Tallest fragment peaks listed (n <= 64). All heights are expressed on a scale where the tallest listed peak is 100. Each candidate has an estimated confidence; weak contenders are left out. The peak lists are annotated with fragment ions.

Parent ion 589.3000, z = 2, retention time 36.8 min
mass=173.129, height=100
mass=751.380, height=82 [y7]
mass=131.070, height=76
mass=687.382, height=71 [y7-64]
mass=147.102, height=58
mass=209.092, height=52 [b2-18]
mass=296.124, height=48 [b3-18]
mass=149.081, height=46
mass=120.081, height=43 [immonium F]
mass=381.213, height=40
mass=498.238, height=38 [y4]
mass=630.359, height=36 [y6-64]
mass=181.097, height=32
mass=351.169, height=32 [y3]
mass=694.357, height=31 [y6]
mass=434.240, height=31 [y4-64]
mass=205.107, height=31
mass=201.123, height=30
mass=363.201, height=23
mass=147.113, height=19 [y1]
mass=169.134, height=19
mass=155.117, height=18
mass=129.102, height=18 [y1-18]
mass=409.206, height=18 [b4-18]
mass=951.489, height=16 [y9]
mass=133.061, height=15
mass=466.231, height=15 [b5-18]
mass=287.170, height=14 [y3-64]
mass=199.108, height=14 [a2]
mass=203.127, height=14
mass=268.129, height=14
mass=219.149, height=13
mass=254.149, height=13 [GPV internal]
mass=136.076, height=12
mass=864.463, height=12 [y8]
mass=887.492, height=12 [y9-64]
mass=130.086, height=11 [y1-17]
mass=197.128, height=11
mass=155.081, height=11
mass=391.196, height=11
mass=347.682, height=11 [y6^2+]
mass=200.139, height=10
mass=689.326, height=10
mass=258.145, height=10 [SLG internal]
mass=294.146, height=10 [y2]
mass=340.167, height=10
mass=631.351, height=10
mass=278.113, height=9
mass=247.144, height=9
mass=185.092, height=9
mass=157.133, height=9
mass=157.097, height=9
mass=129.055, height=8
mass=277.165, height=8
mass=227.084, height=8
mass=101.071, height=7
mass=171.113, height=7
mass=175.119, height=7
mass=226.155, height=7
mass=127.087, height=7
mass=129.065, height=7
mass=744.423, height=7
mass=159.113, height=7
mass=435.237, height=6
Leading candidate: EPSLGPVFGM[Oxidation]K
Certainty: secure, 99%
Formula: C53H84N12O16S
Calculated monoisotopic mass: 1176.5849 Da
Cleavages seen: 8 of 10
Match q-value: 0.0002
Measured neutral mass: 1176.585 Da
Order taken from the database: E1-P2, P6-V7

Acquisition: The proteins had been digested by trypsin. Spectra were recorded on Q Exactive HF using HCD fragmentation.